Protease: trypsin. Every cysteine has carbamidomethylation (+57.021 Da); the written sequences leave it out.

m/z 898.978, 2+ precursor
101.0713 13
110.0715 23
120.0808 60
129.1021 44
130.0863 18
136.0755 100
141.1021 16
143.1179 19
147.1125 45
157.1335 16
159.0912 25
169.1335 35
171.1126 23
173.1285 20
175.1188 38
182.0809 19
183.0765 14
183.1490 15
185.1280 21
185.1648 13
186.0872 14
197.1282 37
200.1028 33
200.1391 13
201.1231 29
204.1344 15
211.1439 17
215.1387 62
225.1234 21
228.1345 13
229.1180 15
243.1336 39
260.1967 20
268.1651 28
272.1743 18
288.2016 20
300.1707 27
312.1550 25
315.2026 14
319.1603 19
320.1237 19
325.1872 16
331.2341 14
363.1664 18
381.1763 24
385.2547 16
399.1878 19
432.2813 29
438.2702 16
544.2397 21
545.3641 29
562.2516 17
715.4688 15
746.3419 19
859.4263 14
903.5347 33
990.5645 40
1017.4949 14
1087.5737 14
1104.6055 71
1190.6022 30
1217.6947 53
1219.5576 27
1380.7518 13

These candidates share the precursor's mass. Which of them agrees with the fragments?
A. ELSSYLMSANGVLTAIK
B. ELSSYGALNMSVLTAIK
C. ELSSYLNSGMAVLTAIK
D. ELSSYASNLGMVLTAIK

C, sequence ELSSYLNSGMAVLTAIK.

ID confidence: 99%
Assignments:
| m/z | ion |
|---|---|
| 129.1021 | y1-H2O+ |
| 130.0863 | y1-NH3+ |
| 136.0755 | Y immonium |
| 143.1179 | int. AV-CO |
| 147.1125 | y1+ |
| 157.1335 | int. AI-CO |
| 171.1126 | int. AV |
| 173.1285 | int. LS-CO |
| 185.1280 | int. AI |
| 200.1391 | int. LN-CO |
| 201.1231 | int. LS |
| 215.1387 | a2+ |
| 225.1234 | b2-H2O+ |
| 228.1345 | int. LN |
| 243.1336 | b2+ |
| 260.1967 | y2+ |
| 312.1550 | b3-H2O+ |
| 331.2341 | y3+ |
| 399.1878 | b4-H2O+ |
| 432.2813 | y4+ |
| 545.3641 | y5+ |
| 562.2516 | b5-H2O+ |
| 715.4688 | y7+ |
| 903.5347 | y9+ |
| 990.5645 | y10+ |
| 1087.5737 | y11-NH3+ |
| 1104.6055 | y11+ |
| 1217.6947 | y12+ |
| 1380.7518 | y13+ |